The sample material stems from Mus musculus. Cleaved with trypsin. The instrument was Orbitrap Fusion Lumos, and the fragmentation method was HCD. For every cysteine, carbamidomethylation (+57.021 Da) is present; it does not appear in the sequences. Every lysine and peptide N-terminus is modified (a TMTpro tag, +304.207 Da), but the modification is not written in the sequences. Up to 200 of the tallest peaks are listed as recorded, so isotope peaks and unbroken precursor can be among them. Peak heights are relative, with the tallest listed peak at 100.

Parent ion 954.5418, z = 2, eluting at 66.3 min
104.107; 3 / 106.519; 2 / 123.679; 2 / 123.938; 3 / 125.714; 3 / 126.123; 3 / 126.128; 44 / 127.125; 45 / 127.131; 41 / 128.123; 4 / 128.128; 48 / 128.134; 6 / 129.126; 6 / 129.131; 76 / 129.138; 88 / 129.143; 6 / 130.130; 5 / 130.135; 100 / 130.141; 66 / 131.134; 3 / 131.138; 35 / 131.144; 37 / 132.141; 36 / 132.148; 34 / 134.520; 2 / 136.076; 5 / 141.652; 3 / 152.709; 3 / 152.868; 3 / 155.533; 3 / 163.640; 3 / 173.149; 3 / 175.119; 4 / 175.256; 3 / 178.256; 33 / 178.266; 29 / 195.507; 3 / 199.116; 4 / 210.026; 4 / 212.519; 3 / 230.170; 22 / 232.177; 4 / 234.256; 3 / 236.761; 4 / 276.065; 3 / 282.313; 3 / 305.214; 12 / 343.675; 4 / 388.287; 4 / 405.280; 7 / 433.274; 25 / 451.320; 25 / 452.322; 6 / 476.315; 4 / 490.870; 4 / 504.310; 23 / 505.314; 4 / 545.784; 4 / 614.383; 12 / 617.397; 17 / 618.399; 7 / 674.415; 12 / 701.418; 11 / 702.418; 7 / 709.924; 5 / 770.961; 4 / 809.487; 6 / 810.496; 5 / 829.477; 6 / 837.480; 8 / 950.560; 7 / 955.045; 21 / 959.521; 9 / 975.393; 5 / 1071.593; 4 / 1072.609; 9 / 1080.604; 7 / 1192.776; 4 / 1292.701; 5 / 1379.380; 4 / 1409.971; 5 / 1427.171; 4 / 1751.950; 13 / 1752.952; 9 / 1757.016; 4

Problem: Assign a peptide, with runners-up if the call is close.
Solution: QALGYLEQSYK [very strong]

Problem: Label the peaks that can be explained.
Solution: 126.123 = tag reporter; 126.128 = tag reporter; 127.125 = tag reporter; 127.131 = tag reporter; 128.123 = tag reporter; 128.128 = tag reporter; 128.134 = tag reporter; 129.126 = tag reporter; 129.131 = tag reporter; 129.138 = tag reporter; 129.143 = tag reporter; 130.130 = tag reporter; 130.135 = tag reporter; 130.141 = tag reporter; 131.134 = tag reporter; 131.138 = tag reporter; 131.144 = tag reporter; 132.141 = tag reporter; 132.148 = tag reporter; 136.076 = imm. Y; 305.214 = tag ion; 405.280 = a1; 433.274 = b1; 451.320 = y1; 452.322 = y1 isotope; 476.315 = a2; 504.310 = b2; 505.314 = b2 isotope; 614.383 = y2; 617.397 = b3; 618.399 = b3 isotope; 674.415 = b4; 701.418 = y3; 702.418 = y3 isotope; 809.487 = a5; 810.496 = a5 isotope; 829.477 = y4; 837.480 = b5; 950.560 = b6; 1071.593 = y6